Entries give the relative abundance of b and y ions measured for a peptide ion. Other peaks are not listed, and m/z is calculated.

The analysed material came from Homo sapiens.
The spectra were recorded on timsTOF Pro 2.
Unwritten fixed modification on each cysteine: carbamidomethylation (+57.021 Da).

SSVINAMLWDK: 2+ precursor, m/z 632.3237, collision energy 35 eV
274.140	999 "b3"
561.303	589 "y4"
692.344	986 "y5"
877.424	448 "y7"
990.508	359 "y8"
1089.576	640 "y9"

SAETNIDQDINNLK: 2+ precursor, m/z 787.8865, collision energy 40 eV
260.197	515 "y2"
288.119	783 "b3"
389.167	559 "b4"
488.283	679 "y4"
503.210	358 "b5"
601.367	597 "y5"
616.294	500 "b6"
716.394	999 "y6"
731.321	656 "b7"
844.452	306 "y7"
859.379	537 "b8"
959.479	500 "y8"
974.406	671 "b9"
1072.563	358 "y9"
1186.606	380 "y10"
1287.654	328 "y11"
1416.697	589 "y12"
1428.660	149 "b13"

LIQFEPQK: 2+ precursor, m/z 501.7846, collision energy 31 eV
275.171	161 "y2"
355.234	180 "b3"
372.224	999 "y3"
501.267	541 "y4"
502.302	24 "b4"
631.345	136 "b5"
648.335	555 "y5"
776.394	934 "y6"
889.478	463 "y7"

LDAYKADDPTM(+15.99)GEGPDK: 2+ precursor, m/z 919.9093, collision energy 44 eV
300.155	790 "b3"
359.193	86 "y3"
416.214	980 "y4"
463.219	904 "b4"
591.314	400 "b5"
602.278	999 "y6"
662.351	542 "b6"
777.378	619 "b7"
892.405	657 "b8"
947.414	533 "y9"
1062.441	514 "y10"
1177.468	504 "y11"
1248.505	847 "y12"
1376.600	723 "y13"

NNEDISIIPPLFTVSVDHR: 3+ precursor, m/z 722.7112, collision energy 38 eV
312.178	411 "y2"
358.136	474 "b3"
473.163	131 "b4"
586.247	411 "b5"
613.305	508 "y5"
634.343	999 "y11^2"
673.279	622 "b6"
712.374	599 "y6"
747.427	622 "y13^2"
786.363	348 "b7"
813.421	639 "y7"
899.447	120 "b8"
960.490	268 "y8"
996.507	228 "b18^2"
1073.574	234 "y9"
1170.627	325 "y10"
1267.679	342 "y11"

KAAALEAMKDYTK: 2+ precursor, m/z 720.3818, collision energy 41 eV
248.160	999 "y2"
342.214	409 "b4"
411.224	509 "y3"
455.298	699 "b5"
526.251	427 "y4"
584.340	545 "b6"
654.346	581 "y5"
655.377	245 "b7"
785.386	654 "y6"
786.418	618 "b8"
856.423	363 "y7"
914.513	100 "b9"
985.466	427 "y8"
1029.540	173 "b10"
1098.550	445 "y9"
1169.587	663 "y10"
1192.603	490 "b11"
1240.624	563 "y11"
1293.651	372 "b12"
1311.661	200 "y12"

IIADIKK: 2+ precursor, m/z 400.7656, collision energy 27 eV
227.175	178 "b2"
275.208	203 "y2"
388.292	425 "y3"
413.239	212 "b4"
503.319	481 "y4"
574.356	999 "y5"
687.440	587 "y6"

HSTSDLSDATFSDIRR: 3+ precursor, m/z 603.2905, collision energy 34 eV
326.146	986 "b3"
483.262	683 "y8^2"
528.205	414 "b5"
540.775	631 "y9^2"
584.291	644 "y10^2"
640.833	762 "y11^2"
641.289	283 "b6"
698.347	638 "y12^2"
741.863	361 "y13^2"
792.387	532 "y14^2"
793.432	592 "y6"
835.903	999 "y15^2"
843.348	513 "b8"
894.479	309 "y7"
914.385	605 "b9"
965.516	270 "y8"
1162.501	217 "b11"
1167.575	59 "y10"

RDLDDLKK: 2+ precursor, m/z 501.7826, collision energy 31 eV
275.208	320 "y2"
388.292	285 "y3"
500.246	259 "b4"
503.319	259 "y4"
615.273	733 "b5"
618.346	189 "y5"
728.357	999 "b6"
846.457	193 "y7"
856.452	332 "b7"